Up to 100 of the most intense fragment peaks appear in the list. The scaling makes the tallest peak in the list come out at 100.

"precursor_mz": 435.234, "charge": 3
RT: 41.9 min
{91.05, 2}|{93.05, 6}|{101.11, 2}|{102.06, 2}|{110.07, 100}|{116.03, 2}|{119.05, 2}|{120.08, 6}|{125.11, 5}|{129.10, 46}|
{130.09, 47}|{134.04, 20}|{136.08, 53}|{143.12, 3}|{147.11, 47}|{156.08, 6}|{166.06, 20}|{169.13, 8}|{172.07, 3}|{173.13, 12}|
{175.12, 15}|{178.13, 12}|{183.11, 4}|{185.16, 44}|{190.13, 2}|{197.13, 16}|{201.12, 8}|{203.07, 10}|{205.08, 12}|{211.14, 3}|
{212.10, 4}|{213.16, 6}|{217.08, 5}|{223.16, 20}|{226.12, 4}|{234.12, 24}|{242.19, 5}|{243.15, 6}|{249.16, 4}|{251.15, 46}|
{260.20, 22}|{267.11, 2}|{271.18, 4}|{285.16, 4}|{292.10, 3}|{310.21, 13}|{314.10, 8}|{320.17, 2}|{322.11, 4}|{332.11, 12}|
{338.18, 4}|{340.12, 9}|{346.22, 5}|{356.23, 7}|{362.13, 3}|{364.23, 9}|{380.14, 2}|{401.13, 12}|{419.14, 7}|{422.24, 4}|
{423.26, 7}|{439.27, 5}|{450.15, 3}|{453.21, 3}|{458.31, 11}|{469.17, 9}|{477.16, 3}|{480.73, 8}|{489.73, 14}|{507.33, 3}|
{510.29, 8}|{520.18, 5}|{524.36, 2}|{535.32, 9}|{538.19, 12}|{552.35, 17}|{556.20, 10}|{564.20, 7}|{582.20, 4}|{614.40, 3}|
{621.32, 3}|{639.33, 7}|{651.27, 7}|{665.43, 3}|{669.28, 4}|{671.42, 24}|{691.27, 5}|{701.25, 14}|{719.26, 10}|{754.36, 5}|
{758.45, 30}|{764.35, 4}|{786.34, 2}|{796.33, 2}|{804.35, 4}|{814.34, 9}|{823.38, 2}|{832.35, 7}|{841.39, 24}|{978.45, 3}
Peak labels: {"y1 +K": 147.11, "y2 +L": 260.20, "y3 +Y": 423.26, "y4 +S": 510.29, "y5 +E": 639.33, "y5++": 320.17, "y6 +D": 754.36, "y7 +S": 841.39, "y8 +H": 978.45, "y8++": 489.73, "b2 +VI": 213.16, "y1-H2O": 129.10, "y1-NH3": 130.09, "y2-H2O": 242.19, "y5-H2O": 621.32, "y7-H2O": 823.38, "y8-H2O++": 480.73, "a2": 185.16, "internal-SDE-H2O": 314.10, "internal-HSD-H2O": 322.11, "internal-SDE": 332.11, "internal-LHS": 338.18, "internal-HSD": 340.12, "internal-ESY-H2O": 362.13, "internal-ILH": 364.23, "internal-ESY": 380.14, "internal-SDES": 419.14, "internal-LHSD": 453.21, "internal-HSDE": 469.17, "imm K": 101.11, "imm E": 102.06, "imm H": 110.07, "imm Y": 136.08}
Proposed peptide: VILHSDESYLK
ID confidence: firm
Modifications: none; Calculated monoisotopic mass: 1302.6820 Da; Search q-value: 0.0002; Protein's organism: Saccharomyces cerevisiae; Residues whose order the peaks leave open: V1-I2

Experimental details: The sample derives from Saccharomyces cerevisiae. Experimental condition: medium: YPD. The proteins underwent trypsin digestion. Run on Q Exactive HF.